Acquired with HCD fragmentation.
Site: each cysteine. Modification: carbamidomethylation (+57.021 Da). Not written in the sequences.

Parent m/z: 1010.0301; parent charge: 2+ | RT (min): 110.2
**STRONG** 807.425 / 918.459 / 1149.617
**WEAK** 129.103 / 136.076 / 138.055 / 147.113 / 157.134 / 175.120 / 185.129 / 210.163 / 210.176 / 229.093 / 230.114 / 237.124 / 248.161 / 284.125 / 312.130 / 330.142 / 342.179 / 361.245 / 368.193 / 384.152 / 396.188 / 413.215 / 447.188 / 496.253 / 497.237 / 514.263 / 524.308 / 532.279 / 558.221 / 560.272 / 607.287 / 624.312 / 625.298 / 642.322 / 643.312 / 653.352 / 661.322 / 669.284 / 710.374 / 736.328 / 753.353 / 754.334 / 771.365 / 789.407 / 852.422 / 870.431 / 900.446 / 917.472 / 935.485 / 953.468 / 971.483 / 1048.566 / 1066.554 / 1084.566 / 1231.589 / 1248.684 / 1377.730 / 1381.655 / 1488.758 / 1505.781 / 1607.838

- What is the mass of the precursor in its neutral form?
  2018.046 Da, the result of (m/z minus 1.00728) times 2.

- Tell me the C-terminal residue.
  K (lysine).

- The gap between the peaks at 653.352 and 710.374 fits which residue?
  Measured gap 57.022 versus residue mass 57.021: a match to glycine (G).

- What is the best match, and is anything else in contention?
  ALGGNTQEVTLQPGEYITK [0.99]

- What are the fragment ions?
  147.113 y1; 248.161 y2; 361.245 y3; 524.308 y4; 653.352 y5; 710.374 y6; 807.425 y7; 935.485 y8; 1048.566 y9; 1149.617 y10; 1248.684 y11; 1377.730 y12; 1505.781 y13; 185.129 b2; 413.215 b5; 514.263 b6; 642.322 b7; 771.365 b8; 870.431 b9; 971.483 b10; 1084.566 b11; 129.103 y1-H2O; 917.472 y8-H2O; 918.459 y8-NH3; 1488.758 y13-NH3; 396.188 b5-NH3; 496.253 b6-H2O; 497.237 b6-NH3; 624.312 b7-H2O; 625.298 b7-NH3; 753.353 b8-H2O; 754.334 b8-NH3; 852.422 b9-H2O; 953.468 b10-H2O; 1066.554 b11-H2O; 157.134 a2; 229.093 internal GGN; 230.114 internal TQ; 284.125 internal PGE; 330.142 internal GGNT; 342.179 internal LGGN; 447.188 internal PGEY; 560.272 internal PGEYI; 661.322 internal PGEYIT; 136.076 imm Y

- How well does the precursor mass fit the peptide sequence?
  Error +6.7 ppm vs. calculated m/z 1010.0233.

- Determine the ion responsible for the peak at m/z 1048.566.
  m/z 1048.566 is assigned as y9, that is, the last 9 residues (LQPGEYITK), charge 1+.